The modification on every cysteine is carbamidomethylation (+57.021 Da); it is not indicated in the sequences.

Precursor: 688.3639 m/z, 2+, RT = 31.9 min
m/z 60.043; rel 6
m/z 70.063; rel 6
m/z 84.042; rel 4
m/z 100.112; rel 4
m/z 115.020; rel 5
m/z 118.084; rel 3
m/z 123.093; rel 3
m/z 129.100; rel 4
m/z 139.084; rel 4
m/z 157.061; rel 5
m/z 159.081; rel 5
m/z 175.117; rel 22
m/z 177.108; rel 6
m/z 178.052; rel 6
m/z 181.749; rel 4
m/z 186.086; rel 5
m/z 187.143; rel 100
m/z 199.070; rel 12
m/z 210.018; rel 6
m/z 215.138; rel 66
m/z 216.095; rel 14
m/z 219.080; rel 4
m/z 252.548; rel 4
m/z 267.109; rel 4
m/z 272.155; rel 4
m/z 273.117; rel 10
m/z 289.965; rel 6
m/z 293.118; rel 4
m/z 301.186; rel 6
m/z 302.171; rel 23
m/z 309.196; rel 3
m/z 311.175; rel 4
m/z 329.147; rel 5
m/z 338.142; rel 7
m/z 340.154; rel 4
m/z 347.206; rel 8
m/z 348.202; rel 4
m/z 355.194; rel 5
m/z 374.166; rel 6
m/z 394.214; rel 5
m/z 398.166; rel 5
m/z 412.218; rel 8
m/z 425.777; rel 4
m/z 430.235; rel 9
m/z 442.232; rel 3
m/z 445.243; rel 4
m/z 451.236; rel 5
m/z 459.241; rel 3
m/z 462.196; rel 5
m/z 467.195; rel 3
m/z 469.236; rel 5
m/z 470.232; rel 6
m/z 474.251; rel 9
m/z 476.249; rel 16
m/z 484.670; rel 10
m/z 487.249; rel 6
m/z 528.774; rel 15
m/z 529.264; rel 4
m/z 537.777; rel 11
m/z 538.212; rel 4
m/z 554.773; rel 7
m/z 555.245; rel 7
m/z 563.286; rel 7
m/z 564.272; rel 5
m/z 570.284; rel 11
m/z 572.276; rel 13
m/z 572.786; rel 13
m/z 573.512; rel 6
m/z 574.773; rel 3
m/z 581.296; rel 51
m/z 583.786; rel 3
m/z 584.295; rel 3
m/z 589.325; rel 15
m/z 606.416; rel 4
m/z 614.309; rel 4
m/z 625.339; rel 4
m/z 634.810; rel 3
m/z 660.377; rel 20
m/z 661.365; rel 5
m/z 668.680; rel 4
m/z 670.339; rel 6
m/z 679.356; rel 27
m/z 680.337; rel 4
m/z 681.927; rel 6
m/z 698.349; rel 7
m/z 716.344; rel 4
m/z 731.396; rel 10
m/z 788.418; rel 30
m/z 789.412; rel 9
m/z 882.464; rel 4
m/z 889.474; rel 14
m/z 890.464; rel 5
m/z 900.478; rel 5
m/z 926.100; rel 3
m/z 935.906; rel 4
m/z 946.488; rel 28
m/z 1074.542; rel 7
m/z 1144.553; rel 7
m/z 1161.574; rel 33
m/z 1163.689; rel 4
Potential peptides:
1) TISQGTGAAIETAR - very high
Formula: C56H98N18O22
Bonds covered: 11 of 13
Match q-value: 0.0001
Observed mass: 1374.713 Da
Residues the ladder does not order: T1-I2, T12-A13
Peak assignments: immonium S 60.04, y1 175.12, internal-QG 186.09, a2 187.14, b2 215.14, internal-SQ 216.10, internal-SQG 273.12, b3 302.17, y3 347.21, internal-SQGT 374.17, b4-H2O 412.22, b4 430.24, y9++ 445.24, b5-H2O 469.24, b5-NH3 470.23, y4 476.25, b5 487.25, y11-H2O++ 528.77, y11-NH3++ 529.26, y11++ 537.78, b6-H2O 570.28, y12-NH3++ 572.79, y12++ 581.30, y5 589.33, y6 660.38, prec-H2O++ 679.36, b8-H2O 698.35, b8 716.34, y7 731.40, y8 788.42, b10-H2O 882.46, y9 889.47, b10 900.48, y10 946.49, y11 1074.54, y12-NH3 1144.55, y12 1161.57

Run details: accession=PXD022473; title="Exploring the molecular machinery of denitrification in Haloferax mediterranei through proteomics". Sample: Haloferax mediterranei ATCC 33500. Conditions of this sample: strain: R-4 (ATCC 33500); material: membrane fraction (detergent micelles); genotype: wild type; treatment: anaerobic with 50 mM nitrate (denitrifying); time: 6 days anaerobic incubation; medium: 20% salt water with 0.5% yeast extract; extract: Triton X-100 solubilised membrane proteins; method: reversed-phase peptide LC, positive ESI QTOF, Auto MS/MS. Digestion of the proteins employed trypsin. The peptide ions were fragmented by CID.